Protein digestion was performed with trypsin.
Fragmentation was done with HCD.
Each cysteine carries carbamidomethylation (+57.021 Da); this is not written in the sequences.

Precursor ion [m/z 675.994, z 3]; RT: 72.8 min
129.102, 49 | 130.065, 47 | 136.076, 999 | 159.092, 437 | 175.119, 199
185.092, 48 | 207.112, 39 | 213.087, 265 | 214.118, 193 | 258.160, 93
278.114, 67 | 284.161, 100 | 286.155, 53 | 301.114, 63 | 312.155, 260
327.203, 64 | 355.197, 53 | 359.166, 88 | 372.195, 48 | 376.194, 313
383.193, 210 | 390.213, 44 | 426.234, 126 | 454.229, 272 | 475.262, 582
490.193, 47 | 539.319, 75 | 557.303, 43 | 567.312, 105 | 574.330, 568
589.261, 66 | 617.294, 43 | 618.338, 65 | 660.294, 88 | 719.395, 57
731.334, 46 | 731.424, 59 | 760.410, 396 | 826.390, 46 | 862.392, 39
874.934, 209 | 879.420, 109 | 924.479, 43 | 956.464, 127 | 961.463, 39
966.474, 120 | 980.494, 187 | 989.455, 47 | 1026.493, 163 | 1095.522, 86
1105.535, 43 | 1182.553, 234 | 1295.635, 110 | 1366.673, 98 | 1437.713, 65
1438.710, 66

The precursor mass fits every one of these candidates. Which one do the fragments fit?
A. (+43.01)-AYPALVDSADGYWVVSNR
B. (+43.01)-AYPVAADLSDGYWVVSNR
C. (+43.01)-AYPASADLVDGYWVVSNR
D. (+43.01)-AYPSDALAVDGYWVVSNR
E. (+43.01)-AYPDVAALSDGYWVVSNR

(+43.01)-AYPDVAALSDGYWVVSNR, labeled E. The b and y ion matches total 10 for A, 13 for B, 10 for C, 10 for D and 18 for E.

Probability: 0.99
Identified fragments:
136.076,Y immonium
475.262,y(4)
574.330,y(5)
159.092,W immonium
760.410,y(6)
376.194,y(3)
454.229,PDVAA internal
213.087,PD internal
312.155,PDV internal
1182.553,y(10)
383.193,PDVA internal
874.934,y(16)(2+)
175.119,y(1)
980.494,y(8)
956.464,y(17)(2+)
1295.635,y(11)
567.312,PDVAAL internal
1366.673,y(12)
258.160,WV-28 internal
660.294,b(6)
359.166,y(3)-17
1095.522,y(9)
278.114,b(2)
589.261,b(5)
1438.710,y(13) M+1
1437.713,y(13)
286.155,WV internal
185.092,PD-28 internal
372.195,y(6)-17(2+)
490.193,b(4)
731.334,b(7)
557.303,y(5)-17